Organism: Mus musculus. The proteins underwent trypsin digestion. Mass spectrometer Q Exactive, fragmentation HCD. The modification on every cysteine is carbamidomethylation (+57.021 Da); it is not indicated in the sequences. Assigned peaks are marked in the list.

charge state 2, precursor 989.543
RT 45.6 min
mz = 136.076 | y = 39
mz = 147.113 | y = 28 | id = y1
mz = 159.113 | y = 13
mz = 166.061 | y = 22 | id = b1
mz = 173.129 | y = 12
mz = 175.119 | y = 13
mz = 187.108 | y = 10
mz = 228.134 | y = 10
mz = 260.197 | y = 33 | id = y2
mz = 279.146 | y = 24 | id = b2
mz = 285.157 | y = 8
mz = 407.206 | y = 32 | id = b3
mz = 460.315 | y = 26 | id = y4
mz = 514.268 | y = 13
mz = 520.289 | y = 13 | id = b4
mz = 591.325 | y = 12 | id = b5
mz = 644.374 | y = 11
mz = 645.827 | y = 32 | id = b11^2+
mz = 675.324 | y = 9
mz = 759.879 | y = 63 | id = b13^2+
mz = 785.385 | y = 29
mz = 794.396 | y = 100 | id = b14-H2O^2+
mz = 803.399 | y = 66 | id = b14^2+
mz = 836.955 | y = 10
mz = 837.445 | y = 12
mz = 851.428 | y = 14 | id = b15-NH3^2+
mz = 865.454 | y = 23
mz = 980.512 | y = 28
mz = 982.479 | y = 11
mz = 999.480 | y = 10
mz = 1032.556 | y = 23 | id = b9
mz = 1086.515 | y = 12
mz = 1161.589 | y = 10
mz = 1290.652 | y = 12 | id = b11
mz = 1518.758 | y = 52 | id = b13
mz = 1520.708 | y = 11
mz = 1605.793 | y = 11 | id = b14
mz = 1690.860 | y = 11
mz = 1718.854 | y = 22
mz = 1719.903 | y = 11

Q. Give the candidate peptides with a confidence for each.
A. (fo)-HLQLAIRGDEELDSLIK, probability 90%

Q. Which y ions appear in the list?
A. y1, y2 and y4.

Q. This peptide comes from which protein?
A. Histone H2A.Z (H2az1, P0C0S6), residues 86 to 102; number of other genes with the same peptide: 1.

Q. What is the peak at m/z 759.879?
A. The peak at m/z 759.879 is b13^2+: the first 13 residues (HLQLAIRGDEELD), charge 2+.

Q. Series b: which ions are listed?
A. b1, b2, b3, b4, b5, b9, b11, b13 and b14.